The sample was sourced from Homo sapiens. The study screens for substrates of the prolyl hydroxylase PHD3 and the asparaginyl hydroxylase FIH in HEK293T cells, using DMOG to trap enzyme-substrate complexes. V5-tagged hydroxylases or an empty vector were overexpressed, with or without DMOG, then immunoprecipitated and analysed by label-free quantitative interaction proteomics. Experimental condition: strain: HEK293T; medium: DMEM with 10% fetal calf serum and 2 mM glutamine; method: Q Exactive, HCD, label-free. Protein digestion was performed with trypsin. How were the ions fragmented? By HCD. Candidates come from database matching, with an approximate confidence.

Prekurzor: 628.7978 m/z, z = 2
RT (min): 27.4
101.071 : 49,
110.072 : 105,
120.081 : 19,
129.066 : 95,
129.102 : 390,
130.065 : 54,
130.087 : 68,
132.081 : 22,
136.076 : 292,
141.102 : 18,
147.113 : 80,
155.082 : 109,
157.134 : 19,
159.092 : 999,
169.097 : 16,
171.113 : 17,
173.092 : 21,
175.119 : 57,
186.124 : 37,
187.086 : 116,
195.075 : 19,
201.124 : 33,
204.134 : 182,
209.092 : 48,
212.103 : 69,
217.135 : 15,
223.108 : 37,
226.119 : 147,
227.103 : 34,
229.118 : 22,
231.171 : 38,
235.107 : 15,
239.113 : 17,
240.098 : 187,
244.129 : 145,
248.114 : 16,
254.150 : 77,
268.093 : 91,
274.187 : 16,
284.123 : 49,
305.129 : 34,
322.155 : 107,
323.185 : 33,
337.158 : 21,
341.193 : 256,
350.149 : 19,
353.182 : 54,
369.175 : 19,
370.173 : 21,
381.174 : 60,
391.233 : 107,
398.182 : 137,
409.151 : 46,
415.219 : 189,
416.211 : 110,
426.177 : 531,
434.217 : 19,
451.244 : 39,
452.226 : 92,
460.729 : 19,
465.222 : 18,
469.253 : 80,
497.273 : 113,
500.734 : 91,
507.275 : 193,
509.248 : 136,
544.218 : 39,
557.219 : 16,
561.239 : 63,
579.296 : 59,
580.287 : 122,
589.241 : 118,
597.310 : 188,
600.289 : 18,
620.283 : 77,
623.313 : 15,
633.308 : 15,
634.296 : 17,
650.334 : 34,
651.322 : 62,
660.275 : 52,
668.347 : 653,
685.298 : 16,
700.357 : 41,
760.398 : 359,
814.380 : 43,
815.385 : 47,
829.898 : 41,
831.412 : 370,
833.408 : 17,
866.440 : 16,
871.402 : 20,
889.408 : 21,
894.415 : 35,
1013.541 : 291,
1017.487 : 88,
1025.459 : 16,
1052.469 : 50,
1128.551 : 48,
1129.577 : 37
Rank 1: [Gln->pyro-Glu]-QQWYAQQHGK (99%)
PTMs: cyclisation to pyroglutamate on the N-terminus; Elemental formula: C57H77N17O16; Monoisotopic mass: 1255.5734 Da; Precursor mass error: +6.1 ppm; Bonds covered: 8 of 9; Source protein: Protein salvador homolog 1 (SAV1, Q9H4B6); Position in protein: 372-381; Protein's organism: Homo sapiens; Precursor neutral mass: 1255.581 Da
Interpreted peaks:
| m/z | ion |
|---|---|
| 147.113 | y1+ |
| 204.134 | y2+ |
| 341.193 | y3+ |
| 469.253 | y4+ |
| 597.310 | y5+ |
| 668.347 | y6+ |
| 831.412 | y7+ |
| 416.211 | y7++ |
| 1017.487 | y8+ |
| 509.248 | y8++ |
| 240.098 | b2+ |
| 426.177 | b3+ |
| 589.241 | b4+ |
| 660.275 | b5+ |
| 129.102 | y1-H2O+ |
| 130.087 | y1-NH3+ |
| 186.124 | y2-H2O+ |
| 323.185 | y3-H2O+ |
| 451.244 | y4-H2O+ |
| 452.226 | y4-NH3+ |
| 580.287 | y5-NH3+ |
| 651.322 | y6-NH3+ |
| 814.380 | y7-NH3+ |
| 500.734 | y8-NH3++ |
| 409.151 | b3-NH3+ |
| 212.103 | a2+ |
| 398.182 | a3+ |
| 620.283 | prec-NH3++ |
| 235.107 | internal YA |
| 322.155 | internal WY-CO |
| 350.149 | internal WY |
| 465.222 | internal AQQH |
| 101.071 | Imm-Q |
| 110.072 | Imm-H |
| 136.076 | Imm-Y |
| 159.092 | Imm-W |